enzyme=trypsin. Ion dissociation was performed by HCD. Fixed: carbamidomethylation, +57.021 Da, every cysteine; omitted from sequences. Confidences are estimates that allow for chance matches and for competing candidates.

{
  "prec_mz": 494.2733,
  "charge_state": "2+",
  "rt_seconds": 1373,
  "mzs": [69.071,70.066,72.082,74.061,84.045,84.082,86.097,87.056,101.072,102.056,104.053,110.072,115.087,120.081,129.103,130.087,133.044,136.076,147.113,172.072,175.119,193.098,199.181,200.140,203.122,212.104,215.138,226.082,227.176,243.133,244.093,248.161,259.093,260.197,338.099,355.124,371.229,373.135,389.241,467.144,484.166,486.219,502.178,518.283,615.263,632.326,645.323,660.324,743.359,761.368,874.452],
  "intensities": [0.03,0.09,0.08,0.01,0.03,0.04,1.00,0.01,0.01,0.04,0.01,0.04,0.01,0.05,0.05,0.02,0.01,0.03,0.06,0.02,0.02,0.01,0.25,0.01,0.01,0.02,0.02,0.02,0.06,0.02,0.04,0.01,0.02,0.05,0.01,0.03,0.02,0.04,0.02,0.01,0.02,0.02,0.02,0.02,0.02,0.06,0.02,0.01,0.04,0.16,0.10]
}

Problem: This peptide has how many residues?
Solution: 8 residues in total.

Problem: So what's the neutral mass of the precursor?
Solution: Applying (m/z − 1.00728) × 2 yields 986.532 Da.

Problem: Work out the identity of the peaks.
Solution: 147.11 is y1; 260.20 is y2; 389.24 is y3; 518.28 is y4; 632.33 is y5; 761.37 is y6; 874.45 is y7; 227.18 is b2; 129.10 is y1-H2O; 130.09 is y1-NH3; 371.23 is y3-H2O; 743.36 is y6-H2O; 199.18 is a2; 215.14 is internal LE-CO; 226.08 is internal EN-H2O; 243.13 is internal LE; 244.09 is internal EN; 259.09 is internal EE; 355.12 is internal ENE-H2O; 373.14 is internal ENE; 486.22 is internal LENE; 502.18 is internal ENEE; 84.05 is imm. E-H2O; 84.08 is imm. K-NH3; 86.10 is imm. L/I; 87.06 is imm. N; 102.06 is imm. E

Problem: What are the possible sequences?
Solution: ILENEELK, 99%

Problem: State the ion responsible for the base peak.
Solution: The signal at m/z 86.097 corresponds to imm. L/I, namely the immonium ion of leucine or isoleucine.

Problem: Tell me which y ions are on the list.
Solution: y1, y2, y3, y4, y5, y6 and y7.

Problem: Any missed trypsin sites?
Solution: None were missed.